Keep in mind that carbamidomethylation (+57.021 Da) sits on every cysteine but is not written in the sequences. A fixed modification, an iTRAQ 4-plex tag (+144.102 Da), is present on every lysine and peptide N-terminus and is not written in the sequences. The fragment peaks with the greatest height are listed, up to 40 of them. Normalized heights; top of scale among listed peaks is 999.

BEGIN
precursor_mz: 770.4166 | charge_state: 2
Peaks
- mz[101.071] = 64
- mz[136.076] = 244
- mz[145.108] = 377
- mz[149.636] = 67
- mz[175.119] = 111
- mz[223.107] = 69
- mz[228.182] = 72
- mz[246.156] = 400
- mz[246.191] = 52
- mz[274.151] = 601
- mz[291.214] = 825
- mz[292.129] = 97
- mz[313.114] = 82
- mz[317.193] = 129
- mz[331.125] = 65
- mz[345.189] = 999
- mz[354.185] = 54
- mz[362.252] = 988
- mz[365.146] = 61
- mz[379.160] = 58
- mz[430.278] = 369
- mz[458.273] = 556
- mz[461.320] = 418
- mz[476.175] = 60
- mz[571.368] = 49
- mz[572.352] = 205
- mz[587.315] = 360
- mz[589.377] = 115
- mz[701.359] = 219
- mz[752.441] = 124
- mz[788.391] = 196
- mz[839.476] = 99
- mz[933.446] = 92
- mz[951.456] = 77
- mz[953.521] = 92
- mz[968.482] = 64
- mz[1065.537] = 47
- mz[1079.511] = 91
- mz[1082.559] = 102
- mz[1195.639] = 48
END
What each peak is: 291.214: y1; 362.252: y2; 461.320: y3; 589.377: y4; 752.441: y5; 839.476: y6; 953.521: y7; 1082.559: y8; 1195.639: y9; 274.151: b1; 345.189: b2; 458.273: b3; 587.315: b4; 701.359: b5; 788.391: b6; 951.456: b7; 1079.511: b8; 571.368: y4-H2O; 572.352: y4-NH3; 1065.537: y8-NH3; 933.446: b7-H2O; 246.156: a1; 317.193: a2; 430.278: a3; 292.129: internal YQ; 313.114: internal ENS-H2O; 331.125: internal ENS; 365.146: internal NSY; 379.160: internal SYQ; 101.071: imm(Q); 136.076: imm(Y); 145.108: whole tag
Best hit: EAIENSYQVAK (very high, 99%)
Modified residues: only the fixed ones | Monoisotopic mass: 1538.8184 Da | Intensity explained: 94% | Bond coverage: 10 of 10 | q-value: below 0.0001 | Protein's organism: Mus musculus | Stretches of unproven order: none

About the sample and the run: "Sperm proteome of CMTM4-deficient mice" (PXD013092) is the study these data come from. Sample species: Mus musculus. Recorded for this sample: material: sperm; itraq mix: Cmtm4 knockout and wild type. Proteolysis: trypsin. Instrument = Q Exactive.